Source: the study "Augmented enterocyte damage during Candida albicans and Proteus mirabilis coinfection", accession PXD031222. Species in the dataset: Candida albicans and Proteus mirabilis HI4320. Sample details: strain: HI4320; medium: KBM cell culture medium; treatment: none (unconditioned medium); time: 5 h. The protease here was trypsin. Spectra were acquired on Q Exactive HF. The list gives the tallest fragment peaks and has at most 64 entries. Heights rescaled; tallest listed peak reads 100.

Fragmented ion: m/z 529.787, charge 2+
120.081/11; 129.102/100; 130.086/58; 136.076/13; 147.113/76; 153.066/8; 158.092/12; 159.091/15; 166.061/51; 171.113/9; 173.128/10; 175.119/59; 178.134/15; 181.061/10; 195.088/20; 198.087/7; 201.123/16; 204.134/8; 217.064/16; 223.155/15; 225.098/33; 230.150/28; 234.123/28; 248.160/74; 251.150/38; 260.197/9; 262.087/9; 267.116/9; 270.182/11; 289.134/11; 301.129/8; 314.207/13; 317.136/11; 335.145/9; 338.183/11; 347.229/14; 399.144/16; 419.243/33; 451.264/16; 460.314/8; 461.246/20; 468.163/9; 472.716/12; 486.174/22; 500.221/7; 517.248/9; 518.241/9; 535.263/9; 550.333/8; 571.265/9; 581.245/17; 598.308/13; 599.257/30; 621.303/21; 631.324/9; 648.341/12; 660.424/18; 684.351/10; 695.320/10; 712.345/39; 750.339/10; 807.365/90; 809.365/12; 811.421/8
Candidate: M[+15.9949]NHSLLVTK
Conf.: secure, 99%
Runners-up: n/a
PTMs: oxidation on M1
Theoretical neutral mass: 1057.5590 Da
Bond coverage: 7 of 8
Protein match: Ribonucleoside-diphosphate reductase (nrdA, B4EZ31)
Measured neutral mass: 1057.559 Da
Fragment matches:
* 129.102 = y1-H2O
* 130.086 = y1-NH3
* 147.113 = y1
* 198.087 = b2-CH4SO
* 230.150 = y2-H2O
* 248.160 = y2
* 262.087 = b2
* 314.207 = int. SLL
* 335.145 = b3-CH4SO
* 338.183 = int. HSL
* 347.229 = y3
* 399.144 = b3
* 451.264 = int. HSLL
* 460.314 = y4
* 468.163 = b4-H2O
* 486.174 = b4
* 535.263 = b5-CH4SO
* 571.265 = a5
* 581.245 = b5-H2O
* 599.257 = b5
* 648.341 = b6-CH4SO
* 660.424 = y6
* 684.351 = a6
* 695.320 = b6-NH3
* 712.345 = b6
* 811.421 = b7